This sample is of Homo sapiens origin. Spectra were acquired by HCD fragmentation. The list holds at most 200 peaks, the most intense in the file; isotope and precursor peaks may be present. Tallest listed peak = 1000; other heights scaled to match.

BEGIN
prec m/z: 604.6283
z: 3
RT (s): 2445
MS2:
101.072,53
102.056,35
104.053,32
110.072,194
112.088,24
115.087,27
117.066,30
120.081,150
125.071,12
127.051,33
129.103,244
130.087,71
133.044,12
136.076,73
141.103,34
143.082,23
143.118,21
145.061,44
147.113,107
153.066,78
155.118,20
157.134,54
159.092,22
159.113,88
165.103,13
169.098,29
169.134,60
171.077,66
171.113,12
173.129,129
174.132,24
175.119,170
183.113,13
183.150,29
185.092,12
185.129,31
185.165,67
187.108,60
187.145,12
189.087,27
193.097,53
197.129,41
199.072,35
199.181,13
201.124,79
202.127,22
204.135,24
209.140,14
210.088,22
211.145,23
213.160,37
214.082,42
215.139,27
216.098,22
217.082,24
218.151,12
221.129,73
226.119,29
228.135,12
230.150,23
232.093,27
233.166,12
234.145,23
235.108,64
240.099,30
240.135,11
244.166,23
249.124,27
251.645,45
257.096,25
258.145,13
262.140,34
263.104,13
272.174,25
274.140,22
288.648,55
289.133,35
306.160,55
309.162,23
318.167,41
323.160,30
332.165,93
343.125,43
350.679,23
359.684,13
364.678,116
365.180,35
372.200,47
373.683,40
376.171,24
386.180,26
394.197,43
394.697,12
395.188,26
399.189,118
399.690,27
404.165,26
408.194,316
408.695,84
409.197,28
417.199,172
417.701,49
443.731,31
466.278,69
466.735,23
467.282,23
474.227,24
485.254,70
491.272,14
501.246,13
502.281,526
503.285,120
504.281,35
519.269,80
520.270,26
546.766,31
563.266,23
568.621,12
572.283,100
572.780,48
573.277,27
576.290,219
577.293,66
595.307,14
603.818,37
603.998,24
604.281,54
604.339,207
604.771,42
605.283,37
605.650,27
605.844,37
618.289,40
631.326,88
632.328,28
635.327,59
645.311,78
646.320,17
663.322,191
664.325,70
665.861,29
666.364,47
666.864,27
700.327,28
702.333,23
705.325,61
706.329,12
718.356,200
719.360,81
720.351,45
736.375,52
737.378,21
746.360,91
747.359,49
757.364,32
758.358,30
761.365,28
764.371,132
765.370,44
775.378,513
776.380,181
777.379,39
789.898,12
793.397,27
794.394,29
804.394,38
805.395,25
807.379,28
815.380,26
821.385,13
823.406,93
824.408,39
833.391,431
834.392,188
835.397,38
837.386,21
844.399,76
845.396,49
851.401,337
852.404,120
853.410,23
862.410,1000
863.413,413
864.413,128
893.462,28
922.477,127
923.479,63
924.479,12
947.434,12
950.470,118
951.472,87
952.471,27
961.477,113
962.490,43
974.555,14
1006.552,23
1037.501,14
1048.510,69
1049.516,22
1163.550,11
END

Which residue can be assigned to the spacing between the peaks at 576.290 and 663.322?
The gap is 87.032, which matches serine (S), residue mass 87.032.

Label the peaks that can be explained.
* 102.056 = imm E
* 104.053 = imm M
* 112.088 = imm R-17
* 117.066 = int(GS-28)
* 120.081 = imm F
* 127.051 = int(GS-18)
* 145.061 = int(GS)
* 159.113 = int(SV-28)
* 169.098 = int(SV-18)
* 169.134 = int(PV-28)
* 171.077 = int(ST-18)
* 175.119 = y1
* 187.108 = int(SV)
* 189.087 = int(ST)
* 197.129 = int(PV)
* 199.072 = int(SE-18)
* 214.082 = int(SGS-18)
* 216.098 = int(GAS)
* 217.082 = int(SE)
* 232.093 = int(SGS)
* 235.108 = int(SF)
* 251.645 = y4^2
* 274.140 = int(SVS)
* 288.648 = b6^2
* 289.133 = y2-17
* 306.160 = y2
* 323.160 = b7-18^2
* 332.165 = b7^2
* 350.679 = y6-18^2
* 359.684 = y6^2
* 372.200 = b4
* 373.683 = b8-18^2
* 417.199 = b9-18^2
* 417.701 = b9-18^2 isotope
* 466.735 = b10-18^2
* 485.254 = y4-17
* 491.272 = a5
* 502.281 = y4
* 503.285 = y4 isotope
* 519.269 = b5
* 520.270 = b5 isotope
* 576.290 = b6
* 577.293 = b6 isotope
* 631.326 = y5
* 632.328 = y5 isotope
* 635.327 = a7
* 645.311 = b7-18
* 646.320 = b7-18 isotope
* 663.322 = b7
* 664.325 = b7 isotope
* 718.356 = y6
* 719.360 = y6 isotope
* 736.375 = a8
* 737.378 = a8 isotope
* 746.360 = b8-18
* 747.359 = b8-18 isotope
* 757.364 = y7-18
* 758.358 = y7-17
* 764.371 = b8
* 765.370 = b8 isotope
* 775.378 = y7
* 776.380 = y7 isotope
* 777.379 = y7 2nd isotope
* 823.406 = a9
* 824.408 = a9 isotope
* 833.391 = b9-18
* 834.392 = b9-18 isotope
* 835.397 = b9-18 2nd isotope
* 844.399 = y8-18
* 845.396 = y8-18 isotope
* 851.401 = b9
* 852.404 = b9 isotope
* 853.410 = b9 2nd isotope
* 862.410 = y8
* 863.413 = y8 isotope
* 864.413 = y8 2nd isotope
* 922.477 = a10
* 923.479 = a10 isotope
* 924.479 = a10 2nd isotope
* 950.470 = b10
* 951.472 = b10 isotope
* 952.471 = b10 2nd isotope
* 961.477 = y9
* 1037.501 = b11
* 1048.510 = y10
* 1049.516 = y10 isotope
* 1163.550 = b13-18

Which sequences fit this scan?
RGASFGSTSVSGSEPVMR
Conf.: almost certain

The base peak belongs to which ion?
m/z 862.410 is due to y8, that is, the last 8 residues (SGSEPVMR), charge 1+.

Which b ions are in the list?
b4, b5, b6, b7, b8, b9, b10 and b11.

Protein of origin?
Stonin-2 (STON2, Q8WXE9), residues 759 to 776.